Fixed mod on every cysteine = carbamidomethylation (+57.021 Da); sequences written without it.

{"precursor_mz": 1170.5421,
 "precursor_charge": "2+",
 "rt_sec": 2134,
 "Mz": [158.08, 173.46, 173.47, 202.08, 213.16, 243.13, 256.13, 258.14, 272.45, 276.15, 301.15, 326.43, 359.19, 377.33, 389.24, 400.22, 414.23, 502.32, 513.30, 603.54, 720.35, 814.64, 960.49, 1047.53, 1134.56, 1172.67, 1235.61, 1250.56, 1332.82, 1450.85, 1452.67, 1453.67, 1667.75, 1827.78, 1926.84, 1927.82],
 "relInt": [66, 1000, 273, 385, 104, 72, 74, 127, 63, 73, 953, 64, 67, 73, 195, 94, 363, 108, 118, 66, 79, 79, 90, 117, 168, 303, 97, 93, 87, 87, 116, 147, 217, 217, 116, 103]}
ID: SNVLVCGGTGCTSSNSEQIIEK
Conf.: 0.99
Could also be: n/a
PTMs: only the fixed ones
Formula: C93H158N28O38S2
Calculated mass: 2339.0733 Da
Precursor mass error: -1.6 ppm
Measured neutral mass: 2339.070 Da
Order taken from the database: S1-N2, G7-T9, G10-C11, N15-Q18, E21-K22
What each peak is: 276.15 (y2); 389.24 (y3); 502.32 (y4); 960.49 (y8); 1047.53 (y9); 1134.56 (y10); 1235.61 (y11); 1452.67 (y13); 1667.75 (y16); 1827.78 (y17); 1926.84 (y18); 202.08 (b2); 301.15 (b3); 414.23 (b4); 513.30 (b5); 258.14 (y2-H2O); 213.16 (int. VL); 243.13 (int. IE); 1453.67 (y13 isotope)

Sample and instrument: The protein sample was treated with trypsin for digestion. Instrument: Orbitrap Fusion (fragmentation by HCD).